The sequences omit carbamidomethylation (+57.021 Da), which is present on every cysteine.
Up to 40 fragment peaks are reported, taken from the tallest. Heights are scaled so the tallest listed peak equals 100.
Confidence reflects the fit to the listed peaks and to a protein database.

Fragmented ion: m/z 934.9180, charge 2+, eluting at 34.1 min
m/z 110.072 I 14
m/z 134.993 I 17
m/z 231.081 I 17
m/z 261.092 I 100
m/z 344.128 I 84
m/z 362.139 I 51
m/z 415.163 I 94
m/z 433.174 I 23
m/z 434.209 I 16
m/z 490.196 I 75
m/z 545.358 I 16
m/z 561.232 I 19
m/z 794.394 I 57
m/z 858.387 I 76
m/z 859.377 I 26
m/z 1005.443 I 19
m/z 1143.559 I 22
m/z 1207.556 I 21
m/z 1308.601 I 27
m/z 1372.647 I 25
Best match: [+42.0106]-AM[+15.9949]TAGATTTFPM[+15.9949]SNHTR
Assignment confidence: confident, 99%
Monoisotopic mass: 1867.8193 Da
Mass error: +1.2 ppm
Bonds covered: 8 of 16
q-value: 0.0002
From protein: Serine/threonine-protein kinase 38-like (Stk38l, Q7TSE6)
Position in protein: 2-18
Taxon: Mus musculus
Measured neutral mass: 1867.821 Da
Identified fragments: 261.092 -> b2; 415.163 -> b4-H2O; 344.128 -> b3-H2O; 858.387 -> y7; 490.196 -> b5; 794.394 -> y7-CH4SO; 362.139 -> b3; 1308.601 -> y11; 433.174 -> b4; 1143.559 -> y10-CH4SO; 1207.556 -> y10; 561.232 -> b6; 1005.443 -> y8; 110.072 -> immonium H

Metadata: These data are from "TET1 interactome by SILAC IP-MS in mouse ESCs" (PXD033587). The sample material stems from Mus musculus. Sample details: material: embryonic stem cells; silac mix: Tet1 FLAG IP (light) vs empty vector IP (heavy). Proteins were cut into peptides with trypsin. The instrument in this experiment was LTQ Orbitrap Velos; ions were fragmented by HCD.